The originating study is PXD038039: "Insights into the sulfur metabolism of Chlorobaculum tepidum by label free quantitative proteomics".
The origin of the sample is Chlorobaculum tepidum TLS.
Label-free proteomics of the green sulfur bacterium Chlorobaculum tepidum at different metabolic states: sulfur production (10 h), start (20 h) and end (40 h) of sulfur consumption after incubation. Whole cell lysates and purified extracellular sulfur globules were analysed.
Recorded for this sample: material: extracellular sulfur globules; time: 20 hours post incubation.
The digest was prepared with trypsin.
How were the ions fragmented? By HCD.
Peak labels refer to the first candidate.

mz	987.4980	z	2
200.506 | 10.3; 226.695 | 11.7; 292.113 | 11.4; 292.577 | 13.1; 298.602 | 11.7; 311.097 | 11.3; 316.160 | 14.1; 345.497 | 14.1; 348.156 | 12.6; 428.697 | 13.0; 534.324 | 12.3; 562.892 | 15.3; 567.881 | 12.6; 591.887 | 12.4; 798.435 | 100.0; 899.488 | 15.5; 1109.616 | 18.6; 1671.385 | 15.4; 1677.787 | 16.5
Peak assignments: 798.435 (y(8)) | 1109.616 (y(11)) | 899.488 (y(9)) | 348.156 (b(3))
Sequence: FAEIM[Oxidation]EQPLTPPSGIAEK
Assignment confidence: 0.60
Observed mass: 1972.981 Da